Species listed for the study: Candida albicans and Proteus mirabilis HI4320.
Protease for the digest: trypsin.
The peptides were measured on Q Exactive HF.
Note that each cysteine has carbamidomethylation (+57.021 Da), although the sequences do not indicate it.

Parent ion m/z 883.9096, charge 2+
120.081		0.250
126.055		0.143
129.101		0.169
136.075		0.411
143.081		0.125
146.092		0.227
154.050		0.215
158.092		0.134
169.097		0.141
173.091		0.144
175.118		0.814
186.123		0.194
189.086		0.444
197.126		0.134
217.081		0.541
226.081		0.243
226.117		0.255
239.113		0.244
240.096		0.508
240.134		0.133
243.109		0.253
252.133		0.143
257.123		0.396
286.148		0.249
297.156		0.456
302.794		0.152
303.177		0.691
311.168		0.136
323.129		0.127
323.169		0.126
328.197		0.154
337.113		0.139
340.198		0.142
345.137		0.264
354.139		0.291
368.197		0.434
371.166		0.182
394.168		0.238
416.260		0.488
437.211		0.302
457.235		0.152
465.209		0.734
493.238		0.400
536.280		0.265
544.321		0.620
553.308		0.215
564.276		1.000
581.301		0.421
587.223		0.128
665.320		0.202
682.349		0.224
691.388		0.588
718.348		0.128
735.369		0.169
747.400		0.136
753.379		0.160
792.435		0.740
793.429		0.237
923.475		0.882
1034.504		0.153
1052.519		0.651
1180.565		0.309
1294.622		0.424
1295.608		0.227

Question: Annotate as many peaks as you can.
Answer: y1 +R (175.118), y2 +Q (303.177), y3 +I (416.260), y4 +Q (544.321), y5 +F (691.388), y6 +T (792.435), y7 +M (923.475), y8 +E (1052.519), y9 +Q (1180.565), y10 +N (1294.622), b2 +SE (217.081), b3 +Q (345.137), y1-NH3 (158.092), y2-NH3 (286.148), y8-H2O (1034.504), a2 (189.086), internal QN (243.109), internal QQ (257.123), internal QQN (371.166), immonium F (120.081)

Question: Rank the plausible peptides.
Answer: SEQQNQEMTFQIQR
P(correct): 99%

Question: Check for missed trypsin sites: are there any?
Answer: There are none.